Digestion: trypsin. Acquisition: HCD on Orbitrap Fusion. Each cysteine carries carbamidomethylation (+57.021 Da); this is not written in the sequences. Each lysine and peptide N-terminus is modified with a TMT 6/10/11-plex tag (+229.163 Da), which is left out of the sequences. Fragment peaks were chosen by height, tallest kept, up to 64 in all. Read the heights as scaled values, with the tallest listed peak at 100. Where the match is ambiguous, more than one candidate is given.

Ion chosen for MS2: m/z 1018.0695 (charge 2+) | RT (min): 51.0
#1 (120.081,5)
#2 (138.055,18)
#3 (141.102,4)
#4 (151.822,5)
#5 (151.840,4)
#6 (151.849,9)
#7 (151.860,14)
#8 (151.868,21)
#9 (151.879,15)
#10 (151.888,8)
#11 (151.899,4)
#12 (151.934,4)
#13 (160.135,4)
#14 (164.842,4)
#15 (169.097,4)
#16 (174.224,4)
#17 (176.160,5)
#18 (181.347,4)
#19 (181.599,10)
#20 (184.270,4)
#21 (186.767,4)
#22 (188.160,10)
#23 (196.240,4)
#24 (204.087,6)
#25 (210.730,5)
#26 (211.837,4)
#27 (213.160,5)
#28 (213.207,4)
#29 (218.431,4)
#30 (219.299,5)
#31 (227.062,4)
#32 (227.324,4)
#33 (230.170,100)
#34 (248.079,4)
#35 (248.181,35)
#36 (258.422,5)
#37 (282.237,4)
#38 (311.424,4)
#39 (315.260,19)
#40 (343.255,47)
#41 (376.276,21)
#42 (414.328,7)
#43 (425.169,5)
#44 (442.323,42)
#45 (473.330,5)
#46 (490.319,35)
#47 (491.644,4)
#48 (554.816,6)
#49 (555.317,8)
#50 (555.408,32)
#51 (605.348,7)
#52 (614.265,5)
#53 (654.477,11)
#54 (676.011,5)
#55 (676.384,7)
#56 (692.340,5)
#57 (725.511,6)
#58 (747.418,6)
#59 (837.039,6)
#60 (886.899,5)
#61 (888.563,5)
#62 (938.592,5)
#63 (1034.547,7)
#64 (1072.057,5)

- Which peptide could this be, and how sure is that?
  * IVLVAM[+15.9949]ETWAADNK (near certain, 99%)

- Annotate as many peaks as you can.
  230.17 tag ion, 315.26 a1, 343.26 b1, 376.28 y1, 414.33 a2, 442.32 b2, 490.32 y2, 555.41 b3, 605.35 y3, 654.48 b4, 676.38 y4, 725.51 b5, 747.42 y5, 1034.55 y7

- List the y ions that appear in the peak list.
  y1, y2, y3, y4, y5 and y7.

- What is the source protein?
  ADAM metallopeptidase domain 22 (Adam22, A0A8I5Y6E8), residues 282 to 295; the same sequence is also encoded elsewhere (other genes: 2).

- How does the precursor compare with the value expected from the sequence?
  The theoretical value, m/z 1018.0685, yields a relative error of +0.9 ppm.

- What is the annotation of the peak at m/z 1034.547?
  m/z 1034.547 is assigned as y7, that is, the last 7 residues (TWAADNK), charge 1+.